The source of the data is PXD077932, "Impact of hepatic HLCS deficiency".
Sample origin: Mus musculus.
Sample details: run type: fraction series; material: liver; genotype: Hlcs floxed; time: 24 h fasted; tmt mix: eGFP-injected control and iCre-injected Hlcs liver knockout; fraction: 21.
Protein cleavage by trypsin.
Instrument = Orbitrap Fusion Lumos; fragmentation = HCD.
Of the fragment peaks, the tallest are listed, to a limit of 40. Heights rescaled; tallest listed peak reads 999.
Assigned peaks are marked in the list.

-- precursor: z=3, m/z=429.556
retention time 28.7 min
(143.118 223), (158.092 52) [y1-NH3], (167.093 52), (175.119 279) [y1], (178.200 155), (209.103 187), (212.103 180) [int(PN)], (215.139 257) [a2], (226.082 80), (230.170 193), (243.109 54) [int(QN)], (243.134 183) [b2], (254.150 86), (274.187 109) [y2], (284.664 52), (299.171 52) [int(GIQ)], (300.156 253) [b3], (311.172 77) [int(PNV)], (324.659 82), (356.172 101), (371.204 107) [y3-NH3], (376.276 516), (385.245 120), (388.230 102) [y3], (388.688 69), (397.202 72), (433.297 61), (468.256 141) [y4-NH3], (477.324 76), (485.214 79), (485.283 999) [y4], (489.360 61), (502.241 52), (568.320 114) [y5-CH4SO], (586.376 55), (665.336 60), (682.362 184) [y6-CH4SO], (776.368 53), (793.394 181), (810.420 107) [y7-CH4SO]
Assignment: IEGIQNM[+15.9949]PNVR (prob. 99%)
PTMs: oxidation on M7
Chemical formula: C53H91N17O18S
Calculated monoisotopic mass: 1285.6449 Da
Explained intensity: 55%
Source protein: Sarcosine dehydrogenase, mitochondrial (Sardh, Q99LB7)
Protein's organism: Mus musculus
Residues whose order the peaks leave open: I1-E2, I4-M7